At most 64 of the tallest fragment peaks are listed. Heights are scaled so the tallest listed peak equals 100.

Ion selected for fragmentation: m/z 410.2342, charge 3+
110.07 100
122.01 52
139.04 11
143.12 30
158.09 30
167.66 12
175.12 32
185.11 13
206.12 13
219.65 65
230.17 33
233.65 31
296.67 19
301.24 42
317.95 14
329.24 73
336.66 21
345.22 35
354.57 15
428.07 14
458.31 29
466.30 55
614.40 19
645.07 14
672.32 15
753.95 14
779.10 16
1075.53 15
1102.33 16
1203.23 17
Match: (+229.16)-VHC(+45.99)GVLGLR
Confidence: 99%
Modified residues: a TMT 6/10/11-plex tag on the N-terminus and methylthio (MMTS) blocking on C3
Elemental formula: C50[13C]4H94N15[15N]O12S2
Theoretical neutral mass: 1227.6783 Da
Precursor error: +2.0 ppm
Explained intensity: 60%
Bond coverage: 7 of 8
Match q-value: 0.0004
Precursor neutral mass: 1227.681 Da
Order taken from the database: G7-L8
Annotated peaks:
110.07 100 [Imm-H]
122.01 52 [unknown]
139.04 11 [unknown]
143.12 30 [unknown]
158.09 30 [y1-NH3+]
167.66 12 [unknown]
175.12 32 [y1+]
185.11 13 [unknown]
206.12 13 [unknown]
219.65 65 [unknown]
230.17 33 [whole tag]
233.65 31 [b2++]
296.67 19 [unknown]
301.24 42 [a1+]
317.95 14 [unknown]
329.24 73 [b1+]
336.66 21 [b4++]
345.22 35 [y3+]
354.57 15 [unknown]
428.07 14 [unknown]
458.31 29 [y4+]
466.30 55 [b2+]
614.40 19 [y6+]
645.07 14 [unknown]
672.32 15 [b4+]
753.95 14 [unknown]
779.10 16 [unknown]
1075.53 15 [unknown]
1102.33 16 [unknown]
1203.23 17 [unknown]

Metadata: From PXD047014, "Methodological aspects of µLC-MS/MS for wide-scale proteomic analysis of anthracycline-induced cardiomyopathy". Source organism: Oryctolagus cuniculus. Experimental condition: strain: New Zealand White; material: left ventricular myocardium; tmt channels: daunorubicin-treated and saline control, 3 animals each. Digestion: trypsin. MS instrument: Q Exactive | fragmentation: HCD.